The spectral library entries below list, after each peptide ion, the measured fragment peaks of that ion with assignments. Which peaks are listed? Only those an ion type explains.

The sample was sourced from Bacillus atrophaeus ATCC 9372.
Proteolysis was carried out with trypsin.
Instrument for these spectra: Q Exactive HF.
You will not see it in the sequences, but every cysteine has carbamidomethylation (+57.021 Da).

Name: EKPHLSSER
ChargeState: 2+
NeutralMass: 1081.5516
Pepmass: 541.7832
Ion m/z	I(rel)	Ion
235.118	28	int(PH)
240.133	28	b2-18
364.686	33	y6(2+)
413.214	100	y7(2+)
478.224	20	y4
532.780	43	precursor-18(2+)
591.308	42	y5
728.367	10	y6
825.421	73	y7
Confidence in the match: 0.99

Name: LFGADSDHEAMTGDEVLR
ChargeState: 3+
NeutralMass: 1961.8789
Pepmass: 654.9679
Ion m/z	I(rel)	Ion
175.119	22	y1
233.164	72	a2
261.159	15	b2
318.181	9	b3
516.315	21	y4
629.296	8	y11(2+)
629.799	12	y11(2+) isotope
688.359	20	y6
730.320	11	y13(2+)
771.411	11	y7-18
787.841	12	y14(2+)
789.400	31	y7
842.858	17	y16-18(2+)
843.373	10	b8
851.865	100	y16(2+)
916.396	9	y17-18(2+)
920.451	29	y8
925.402	34	y17(2+)
991.489	38	y9
1120.520	21	y10
Confidence in the match: 0.99

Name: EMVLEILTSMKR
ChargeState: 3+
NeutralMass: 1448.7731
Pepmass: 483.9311
Ion m/z	I(rel)	Ion
102.055	11	a1
175.118	34	y1
185.164	36	int(VL-28)
197.128	9	int(LT-18)
199.180	19	int(IL-28)
213.159	22	int(VL)
215.139	59	int(LT)
227.175	11	int(IL)
233.095	34	a2
243.079	10	b2-18
243.133	71	int(LE)
261.090	10	b2
311.670	12	y5(2+)
342.148	17	b3-18
342.201	18	int(VLE)
356.217	20	int(LEI)
368.213	21	y6(2+)
424.754	36	y7(2+)
434.254	10	y3
480.270	32	y8-18(2+)
489.274	28	y8(2+)
521.286	34	y4
545.818	35	y9(2+)
622.333	100	y5
735.417	80	y6
848.501	50	y7
977.542	25	y8
Confidence in the match: 0.99

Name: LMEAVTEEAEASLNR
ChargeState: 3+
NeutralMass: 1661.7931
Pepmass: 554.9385
Ion m/z	I(rel)	Ion
175.119	60	y1
217.136	28	a2
245.130	29	b2
386.204	20	int(ASLN)
489.276	62	y4
560.313	100	y5
689.354	63	y6
760.396	39	y7
889.439	21	y8
Confidence in the match: 0.99